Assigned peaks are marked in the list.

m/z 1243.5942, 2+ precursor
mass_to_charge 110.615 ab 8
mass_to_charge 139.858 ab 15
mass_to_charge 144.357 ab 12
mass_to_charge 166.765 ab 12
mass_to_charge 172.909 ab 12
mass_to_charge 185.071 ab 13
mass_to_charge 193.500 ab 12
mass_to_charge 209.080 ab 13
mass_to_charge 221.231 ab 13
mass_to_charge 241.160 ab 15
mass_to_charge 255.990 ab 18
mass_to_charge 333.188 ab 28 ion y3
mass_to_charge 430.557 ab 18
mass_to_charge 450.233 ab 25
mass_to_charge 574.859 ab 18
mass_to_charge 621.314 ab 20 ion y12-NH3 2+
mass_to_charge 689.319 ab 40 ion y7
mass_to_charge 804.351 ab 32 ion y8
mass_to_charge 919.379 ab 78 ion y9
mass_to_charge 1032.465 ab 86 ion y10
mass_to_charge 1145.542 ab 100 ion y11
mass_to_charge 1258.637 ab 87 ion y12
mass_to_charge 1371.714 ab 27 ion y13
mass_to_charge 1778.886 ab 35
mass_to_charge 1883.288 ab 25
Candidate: SFSESGINYEIIIIDDGSPDGTR isolated at M+1
Estimated confidence: 90%
Formula: C107H165N27O41
Calculated monoisotopic mass: 2484.1656 Da
Explained intensity: 65%
Species: Homo sapiens

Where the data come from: In terms of species, the sample is from Homo sapiens. For digestion, trypsin was used. The spectra were recorded with HCD fragmentation.